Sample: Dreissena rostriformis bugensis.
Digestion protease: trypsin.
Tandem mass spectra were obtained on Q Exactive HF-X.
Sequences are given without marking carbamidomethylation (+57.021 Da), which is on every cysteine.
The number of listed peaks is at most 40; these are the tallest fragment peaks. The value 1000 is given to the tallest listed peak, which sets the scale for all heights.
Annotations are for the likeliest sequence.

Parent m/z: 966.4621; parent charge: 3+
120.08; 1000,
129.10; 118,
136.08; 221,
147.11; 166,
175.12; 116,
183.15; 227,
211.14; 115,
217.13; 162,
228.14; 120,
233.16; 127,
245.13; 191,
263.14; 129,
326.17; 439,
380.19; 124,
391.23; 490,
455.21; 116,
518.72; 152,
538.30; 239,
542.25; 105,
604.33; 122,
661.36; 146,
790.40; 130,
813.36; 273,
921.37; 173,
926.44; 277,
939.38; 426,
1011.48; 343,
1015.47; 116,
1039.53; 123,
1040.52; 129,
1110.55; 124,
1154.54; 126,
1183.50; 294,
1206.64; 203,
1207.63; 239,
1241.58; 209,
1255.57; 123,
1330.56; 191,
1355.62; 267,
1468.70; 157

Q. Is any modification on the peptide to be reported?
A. No.

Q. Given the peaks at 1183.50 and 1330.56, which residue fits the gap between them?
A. The match is phenylalanine (F): gap 147.06, residue mass 147.07.

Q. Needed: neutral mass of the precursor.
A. (m/z − 1.00728) × 3 = 2896.364 Da.

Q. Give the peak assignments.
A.
| m/z | ion |
|---|---|
| 147.11 | y1 +K |
| 391.23 | y3 +PF |
| 538.30 | y4 +F |
| 813.36 | y6 +CD |
| 926.44 | y7 +I |
| 1039.53 | y8 +I |
| 1154.54 | y9 +D |
| 1241.58 | y10 +S |
| 1355.62 | y11 +N |
| 1468.70 | y12 +L |
| 380.19 | b3 +EHL |
| 939.38 | b8 |
| 518.72 | b9^2+ +P |
| 1183.50 | b10 +F |
| 1330.56 | b11 +F |
| 129.10 | y1-H2O |
| 455.21 | y7-NH3^2+ |
| 921.37 | b8-H2O |
| 217.13 | internal PF-CO |
| 228.14 | internal LN |
| 245.13 | internal PF |
| 120.08 | imm(F) |

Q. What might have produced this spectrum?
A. EHLTNDNDPFFVLNSDIICDFPFK (highly likely, 90%)

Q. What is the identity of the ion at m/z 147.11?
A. The peak at m/z 147.11 is the ion y1, which here means the last residue (K), charge 1+.

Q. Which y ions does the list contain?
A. y1, y3, y4, y6, y7, y8, y9, y10, y11 and y12.